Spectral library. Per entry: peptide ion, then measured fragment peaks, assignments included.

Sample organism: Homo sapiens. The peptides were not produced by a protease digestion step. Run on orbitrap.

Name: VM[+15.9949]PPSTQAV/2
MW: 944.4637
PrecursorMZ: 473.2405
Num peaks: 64
70.066 32 imm. P
72.082 66 imm. V
74.061 18 imm. T
84.045 34 imm. Q-NH3
84.082 100
86.097 42
87.056 23
101.072 33 imm. Q
110.072 12
118.087 54 y1
129.066 16
129.103 85
133.086 7
136.076 18
143.119 19
153.067 7
166.087 48
171.114 8 y2-H2O
189.124 41 y2
197.165 16
199.073 7
199.098 6
207.115 10
212.104 11
213.386 8
214.719 6
230.086 6
230.115 8
247.111 23 b2
268.095 7
282.146 26 int. PPS
297.142 59
305.655 17
306.147 13
314.660 8
332.154 20
347.174 8
361.175 14
365.183 27
370.178 8
383.194 12 int. PPST
400.219 8 y4-H2O
423.701 8
441.217 6 b4
450.714 50
455.093 10
464.724 9 prec-NH3^2
493.242 9
510.241 13 b5-H2O
511.254 25 int. PPSTQ
518.227 9
528.253 7 b5
537.119 6
546.307 21
582.293 14 int. PPSTQA
605.220 7
611.286 12 b6-H2O
629.295 11 b6
633.336 23
693.361 8 b7-CH4SO
699.370 8 y7
704.287 53
757.356 7 b7
817.368 16
Match probability: 0.99

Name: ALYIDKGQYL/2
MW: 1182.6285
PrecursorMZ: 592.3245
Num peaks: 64
84.044 2 imm. Q-NH3
84.082 11 imm. K-NH3
86.097 58 imm. L/I
91.055 3
101.071 2 imm. Q
110.072 5
119.049 3
120.081 15
129.103 17
130.087 3
132.102 12 y1
136.076 100 imm. Y
157.134 58 a2
165.055 2
173.129 2
175.108 2
177.034 4
182.082 5
185.129 21 b2
187.108 7
187.145 3
199.181 5
203.103 3
226.119 7
227.176 3
244.130 11 int. DK
249.160 23
277.156 7 y2-H2O
295.166 10 y2
303.169 4
318.131 2
339.198 2
348.193 10 b3
349.152 3 int. GQY
371.168 4
391.200 3
392.191 6
429.209 3 int. DKGQ
477.247 3 int. KGQY
520.279 3 int. YIDK
542.290 7
575.246 2
577.297 3
594.326 5
608.342 8 y5
688.333 4
705.357 19 y6-H2O
706.338 3 y6-NH3
723.368 22 y6
743.418 2 b7-H2O
761.420 2 b7
766.421 2
778.439 2
790.323 2
818.441 3 y7-H2O
819.425 4 y7-NH3
836.453 20 y7
840.422 4
868.416 8
889.474 6 b8
903.412 2
982.484 3 y8-NH3
999.521 13 y8
1015.013 2
Match probability: 0.99

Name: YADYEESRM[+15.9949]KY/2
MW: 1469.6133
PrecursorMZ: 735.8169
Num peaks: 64
119.050 3
129.103 12
136.076 100 imm. Y
182.082 3 y1
207.114 57 a2
212.140 2
213.632 6
226.156 2
235.109 29 b2
251.104 15 int. DY-CO
265.118 2 int. YE-CO
276.138 3 int. M[+15.9949]K
278.151 2
279.099 6 int. DY
293.114 5 int. YE
310.177 5 y2
350.136 49 b3
408.138 4 int. DYE
438.716 2
455.274 3
457.216 4 y3
470.716 4 y7-H2O^2
479.180 4 int. ADYE
479.716 3 y7^2
485.202 9
519.272 6 int. SRM[+15.9949]K
529.250 9 y8-CH4SO^2
561.251 23 y8^2
584.318 6
586.768 12 y9-CH4SO^2
613.286 11
614.253 2
618.765 20 y9^2
622.284 13 y10-CH4SO^2
636.350 14 y5-CH4SO
645.277 6 b10^2
648.312 8
654.284 32 y10^2
664.804 4
694.812 6
700.349 16 y5
703.815 26 prec-CH4SO^2
713.359 5
726.810 6 prec-H2O^2
741.642 2
765.394 19 y6-CH4SO
777.356 8
811.383 4 y6-H2O
829.389 17 y6
876.421 5
894.432 24 y7-CH4SO
940.425 4 y7-H2O
958.438 29 y7
991.442 9
1014.418 5 b8
1055.449 10
1057.499 19 y8-CH4SO
1121.498 20 y8
1126.488 5
1172.524 39 y9-CH4SO
1225.560 3 b10-CH4SO
1236.521 26 y9
1243.555 10 y10-CH4SO
1307.553 7 y10
Match probability: 0.99